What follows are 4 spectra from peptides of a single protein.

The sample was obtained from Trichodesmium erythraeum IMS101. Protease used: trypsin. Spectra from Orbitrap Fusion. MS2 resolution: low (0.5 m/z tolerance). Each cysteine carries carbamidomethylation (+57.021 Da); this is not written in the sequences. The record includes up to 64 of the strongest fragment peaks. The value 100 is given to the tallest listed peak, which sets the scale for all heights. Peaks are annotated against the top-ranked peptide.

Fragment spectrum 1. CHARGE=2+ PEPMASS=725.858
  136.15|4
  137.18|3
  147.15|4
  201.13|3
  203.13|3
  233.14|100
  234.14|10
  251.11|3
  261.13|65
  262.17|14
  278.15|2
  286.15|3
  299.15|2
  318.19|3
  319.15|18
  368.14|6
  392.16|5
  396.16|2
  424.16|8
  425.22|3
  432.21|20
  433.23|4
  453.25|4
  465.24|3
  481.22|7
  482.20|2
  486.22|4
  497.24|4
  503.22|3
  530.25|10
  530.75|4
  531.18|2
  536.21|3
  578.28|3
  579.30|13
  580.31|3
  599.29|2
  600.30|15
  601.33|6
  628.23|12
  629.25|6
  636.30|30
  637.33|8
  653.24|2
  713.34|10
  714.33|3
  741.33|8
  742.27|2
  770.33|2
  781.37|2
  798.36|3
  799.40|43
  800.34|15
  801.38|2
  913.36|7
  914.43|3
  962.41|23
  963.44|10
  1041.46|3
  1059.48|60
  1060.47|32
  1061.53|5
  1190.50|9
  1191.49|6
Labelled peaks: y1+ = 147.15; y3+ = 319.15; y4+ = 432.21; y5+ = 579.30; y6+ = 636.30; y7+ = 799.40; y8+ = 962.41; y9+ = 1059.48; y9++ = 530.25; y10+ = 1190.50; b2+ = 261.13; b3+ = 392.16; y7-H2O+ = 781.37; y9-H2O+ = 1041.46; a2+ = 233.14; immonium Y = 136.15; y4+ iso1 = 433.23; y5+ iso1 = 580.31; y6+ iso1 = 637.33; y7+ iso1 = 800.34; y8+ iso1 = 963.44; y9+ iso1 = 1060.47; y10+ iso1 = 1191.49
Peptide matches:
- IFMPYYGFLGDK (almost certain, 99%)

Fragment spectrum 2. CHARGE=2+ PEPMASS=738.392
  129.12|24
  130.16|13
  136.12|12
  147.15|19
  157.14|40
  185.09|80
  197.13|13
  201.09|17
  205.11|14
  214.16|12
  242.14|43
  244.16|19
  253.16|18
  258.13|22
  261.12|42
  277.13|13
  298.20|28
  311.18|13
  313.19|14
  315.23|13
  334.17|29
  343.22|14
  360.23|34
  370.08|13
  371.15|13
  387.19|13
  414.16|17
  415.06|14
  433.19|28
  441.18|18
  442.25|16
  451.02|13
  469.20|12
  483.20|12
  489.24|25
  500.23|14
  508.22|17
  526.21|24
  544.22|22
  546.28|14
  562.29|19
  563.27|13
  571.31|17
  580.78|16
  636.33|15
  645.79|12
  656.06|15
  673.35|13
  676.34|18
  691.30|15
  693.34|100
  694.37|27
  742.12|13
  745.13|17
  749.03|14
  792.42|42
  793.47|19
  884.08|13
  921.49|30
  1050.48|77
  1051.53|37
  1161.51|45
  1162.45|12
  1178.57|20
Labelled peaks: y1+ = 147.15; y2+ = 261.12; y3+ = 360.23; y4+ = 489.24; y5+ = 636.33; y6+ = 693.34; y7+ = 792.42; y8+ = 921.49; y9+ = 1050.48; y10+ = 1178.57; b2+ = 185.09; b3+ = 298.20; y1-H2O+ = 129.12; y2-NH3+ = 244.16; y3-NH3+ = 343.22; y6-NH3+ = 676.34; y10-NH3+ = 1161.51; a2+ = 157.14; y6+ iso1 = 694.37; y7+ iso1 = 793.47; y9+ iso1 = 1051.53; y10-NH3+ iso1 = 1162.45
Peptide matches:
- IALQEEVGFEVNK (almost certain, 99%)

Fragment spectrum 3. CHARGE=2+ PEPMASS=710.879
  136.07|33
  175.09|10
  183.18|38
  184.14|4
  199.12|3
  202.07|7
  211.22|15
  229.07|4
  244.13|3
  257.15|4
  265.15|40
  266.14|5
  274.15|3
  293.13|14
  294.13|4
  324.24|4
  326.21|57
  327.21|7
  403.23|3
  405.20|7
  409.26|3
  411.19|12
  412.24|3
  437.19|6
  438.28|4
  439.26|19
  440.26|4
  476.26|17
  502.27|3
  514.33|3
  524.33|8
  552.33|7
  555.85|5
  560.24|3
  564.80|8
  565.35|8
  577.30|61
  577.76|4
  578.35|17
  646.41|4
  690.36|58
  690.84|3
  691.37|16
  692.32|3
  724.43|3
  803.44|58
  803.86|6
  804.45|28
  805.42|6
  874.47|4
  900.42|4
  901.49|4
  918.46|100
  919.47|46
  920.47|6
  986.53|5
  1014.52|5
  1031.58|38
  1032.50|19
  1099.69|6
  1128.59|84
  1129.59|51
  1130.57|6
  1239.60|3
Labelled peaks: y1+ = 175.09; y2+ = 274.15; y3+ = 405.20; y4+ = 476.26; y5+ = 577.30; y6+ = 690.36; y7+ = 803.44; y8+ = 918.46; y9+ = 1031.58; y10+ = 1128.59; y10++ = 564.80; b2+ = 293.13; y2-NH3+ = 257.15; y5-NH3+ = 560.24; y8-H2O+ = 900.42; y8-NH3+ = 901.49; y9-NH3+ = 1014.52; y11-H2O+ = 1239.60; a2+ = 265.15; y8+ iso1 = 919.47; y9+ iso1 = 1032.50; y10+ iso1 = 1129.59
Peptide matches:
- YEPLDLLTAMVR (almost certain, 99%)

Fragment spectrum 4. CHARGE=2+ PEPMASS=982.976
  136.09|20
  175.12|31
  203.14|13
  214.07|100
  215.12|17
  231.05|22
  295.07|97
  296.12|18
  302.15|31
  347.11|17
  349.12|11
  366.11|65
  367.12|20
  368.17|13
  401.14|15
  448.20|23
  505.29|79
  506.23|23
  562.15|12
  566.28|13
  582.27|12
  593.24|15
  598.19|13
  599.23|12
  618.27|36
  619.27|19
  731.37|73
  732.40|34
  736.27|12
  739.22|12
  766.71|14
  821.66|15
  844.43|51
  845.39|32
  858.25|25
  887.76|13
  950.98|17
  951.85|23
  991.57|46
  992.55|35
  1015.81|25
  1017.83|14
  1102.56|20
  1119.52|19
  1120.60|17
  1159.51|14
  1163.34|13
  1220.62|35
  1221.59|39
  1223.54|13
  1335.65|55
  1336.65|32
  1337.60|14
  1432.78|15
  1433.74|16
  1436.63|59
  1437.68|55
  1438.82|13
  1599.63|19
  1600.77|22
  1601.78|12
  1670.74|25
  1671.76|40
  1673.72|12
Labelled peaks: y1+ = 175.12; y3+ = 347.11; y4+ = 448.20; y5+ = 505.29; y6+ = 618.27; y7+ = 731.37; y8+ = 844.43; y9+ = 991.57; y10+ = 1119.52; y11+ = 1220.62; y12+ = 1335.65; y13+ = 1436.63; y14+ = 1599.63; y15+ = 1670.74; b2+ = 295.07; b3+ = 366.11; y10-NH3+ = 1102.56; b3-NH3+ = 349.12; b14-H2O+ = 1600.77; immonium Y = 136.09; b3+ iso1 = 367.12; y5+ iso1 = 506.23; y6+ iso1 = 619.27; y7+ iso1 = 732.40; y8+ iso1 = 845.39; y9+ iso1 = 992.55; y12+ iso1 = 1336.65; y13+ iso1 = 1437.68; b14-H2O+ iso1 = 1601.78
Peptide matches:
- FM[Oxidation]AYTDTQFILLGTGDR (almost certain, 99%)

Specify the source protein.
Glycogen synthase (glgA, Q113E3).

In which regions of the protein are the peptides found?
IFMPYYGFLGDK (39-50), IALQEEVGFEVNK (258-270), FMAYTDTQFILLGTGDR (297-313), YEPLDLLTAMVR (404-415).

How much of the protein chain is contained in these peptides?
Of the 460 residues in the protein, the peptides cover 54, or 12%.